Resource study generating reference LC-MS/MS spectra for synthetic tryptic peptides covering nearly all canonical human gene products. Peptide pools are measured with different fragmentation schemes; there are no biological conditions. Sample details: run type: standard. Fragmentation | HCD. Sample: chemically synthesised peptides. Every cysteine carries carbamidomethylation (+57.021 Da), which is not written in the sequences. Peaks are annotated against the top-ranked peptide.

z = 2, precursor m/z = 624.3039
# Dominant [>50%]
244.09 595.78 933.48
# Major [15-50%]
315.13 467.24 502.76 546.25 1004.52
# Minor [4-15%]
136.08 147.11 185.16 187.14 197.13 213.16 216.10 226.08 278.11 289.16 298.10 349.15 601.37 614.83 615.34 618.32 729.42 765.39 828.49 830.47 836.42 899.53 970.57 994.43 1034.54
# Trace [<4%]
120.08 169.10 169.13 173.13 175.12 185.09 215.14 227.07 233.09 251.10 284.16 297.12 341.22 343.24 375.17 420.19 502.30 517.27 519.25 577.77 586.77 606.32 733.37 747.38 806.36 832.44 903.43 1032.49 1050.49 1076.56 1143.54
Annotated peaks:
y(1) 175.12
y(2) 289.16
y(4) 517.27
y(5) 618.32
y(6) 765.39
y(7) 836.42
y(8) 933.48
y(8) 2+ 467.24
y(9) 1004.52
y(9) 2+ 502.76
b(2) 244.09
b(3) 315.13
y(6)-H2O 747.38
b(2)-H2O 226.08
b(2)-NH3 227.07
b(3)-H2O 297.12
b(3)-NH3 298.10
a(2) 216.10
int AP 169.10
int TI-CO 187.14
int TI-H2O 197.13
int TI 215.14
F immonium 120.08
Peptide call: NEAPAFTIDNR
Est. probability: 0.99
Lower-ranked matches: none
Precursor error: -0.8 ppm
Bonds covered: 8 of 10
Precursor neutral mass: 1246.593 Da
Residues whose order the peaks leave open: N1-E2, I8-D9